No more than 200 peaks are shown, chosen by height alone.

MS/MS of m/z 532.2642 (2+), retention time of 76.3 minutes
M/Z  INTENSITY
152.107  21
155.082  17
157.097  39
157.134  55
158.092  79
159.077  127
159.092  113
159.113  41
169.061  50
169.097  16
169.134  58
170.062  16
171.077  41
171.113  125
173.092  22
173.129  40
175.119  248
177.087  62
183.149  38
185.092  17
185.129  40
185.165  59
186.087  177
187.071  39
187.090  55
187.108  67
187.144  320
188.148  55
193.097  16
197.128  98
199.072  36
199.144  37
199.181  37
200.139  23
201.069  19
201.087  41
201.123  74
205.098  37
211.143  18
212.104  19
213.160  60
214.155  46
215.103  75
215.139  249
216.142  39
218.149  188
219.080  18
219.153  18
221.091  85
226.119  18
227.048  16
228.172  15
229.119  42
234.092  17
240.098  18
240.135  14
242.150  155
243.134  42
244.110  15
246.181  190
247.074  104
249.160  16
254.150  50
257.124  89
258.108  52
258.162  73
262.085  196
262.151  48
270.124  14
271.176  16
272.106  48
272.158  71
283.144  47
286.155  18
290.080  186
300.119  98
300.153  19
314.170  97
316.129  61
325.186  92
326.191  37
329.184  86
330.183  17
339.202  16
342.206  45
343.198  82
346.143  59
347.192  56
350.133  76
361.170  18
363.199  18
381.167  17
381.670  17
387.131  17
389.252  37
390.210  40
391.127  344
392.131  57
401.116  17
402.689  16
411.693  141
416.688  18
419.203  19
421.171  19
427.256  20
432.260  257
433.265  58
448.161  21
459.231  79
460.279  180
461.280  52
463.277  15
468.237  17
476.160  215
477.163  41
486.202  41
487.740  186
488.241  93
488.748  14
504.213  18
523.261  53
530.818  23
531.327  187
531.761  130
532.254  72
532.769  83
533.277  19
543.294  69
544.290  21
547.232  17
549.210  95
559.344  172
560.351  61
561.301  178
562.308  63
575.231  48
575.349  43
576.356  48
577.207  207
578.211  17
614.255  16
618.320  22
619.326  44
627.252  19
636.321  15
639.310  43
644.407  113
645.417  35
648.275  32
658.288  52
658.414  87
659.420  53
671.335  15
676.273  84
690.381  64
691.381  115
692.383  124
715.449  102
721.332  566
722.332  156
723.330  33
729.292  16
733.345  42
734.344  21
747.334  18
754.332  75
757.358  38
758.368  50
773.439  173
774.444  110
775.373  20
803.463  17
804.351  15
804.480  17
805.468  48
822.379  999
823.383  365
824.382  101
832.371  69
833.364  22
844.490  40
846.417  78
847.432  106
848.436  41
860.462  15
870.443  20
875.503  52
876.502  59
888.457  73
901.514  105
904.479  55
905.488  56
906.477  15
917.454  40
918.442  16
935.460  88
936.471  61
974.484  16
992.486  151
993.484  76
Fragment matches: y2 (246.181); y3 (432.260); y4 (561.301); y5 (721.332); y5^2 (361.170); y6 (822.379); y6^2 (411.693); y7 (935.460); y7^2 (468.237); y8 (992.486); b3 (242.150); b4 (343.198); y2-H2O (228.172); y4-H2O (543.294); y6-H2O^2 (402.689); y7-H2O (917.454); y7-NH3 (918.442); y7-H2O^2 (459.231); y8-H2O (974.484); y8-H2O^2 (487.740); b4-H2O (325.186); b6-H2O (614.255); a3 (214.155); p-H2O^2 (523.261); GLT-H2O internal (254.150); GLT internal (272.158); TC(+57.02)E internal (391.127); C(+57.02)EW internal (476.160); LTC(+57.02)E internal (504.213); C(+57.02)EWV internal (575.231); TC(+57.02)EW internal (577.207); W immonium (159.092); b4-H2O 13C (326.191); TC(+57.02)E internal 13C (392.131); y3 13C (433.265); C(+57.02)EW internal 13C (477.163); y8-H2O^2 13C (488.241); y4 13C (562.308); TC(+57.02)EW internal 13C (578.211); y5 13C (722.332); y5 13C2 (723.330); y6 13C (823.383); y6 13C2 (824.382); y7 13C (936.471); y8 13C (993.484)
Shortlist:
  AGLTC(+57.02)EWVK (almost certain, 99%)
Elemental formula: C47H74N12O14S
Precursor error: -2.8 ppm
Intensity explained: 39%
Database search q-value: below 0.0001
Source protein: His/Glu/Gln/Arg/opine family ABC transporter, periplasmic His/Glu/Gln/Arg/opine family-binding protein (SPO1306, Q5LTV6)
Location: 88-96
Organism: Ruegeria pomeroyi
Measured neutral mass: 1062.514 Da

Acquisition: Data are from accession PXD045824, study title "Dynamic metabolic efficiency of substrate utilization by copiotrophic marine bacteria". The study covers Alteromonas macleodii and Ruegeria pomeroyi DSS-3. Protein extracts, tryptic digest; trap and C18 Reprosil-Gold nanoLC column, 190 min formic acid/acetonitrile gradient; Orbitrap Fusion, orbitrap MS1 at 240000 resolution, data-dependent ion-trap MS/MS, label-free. Digestion: trypsin. Instrument = Orbitrap Fusion.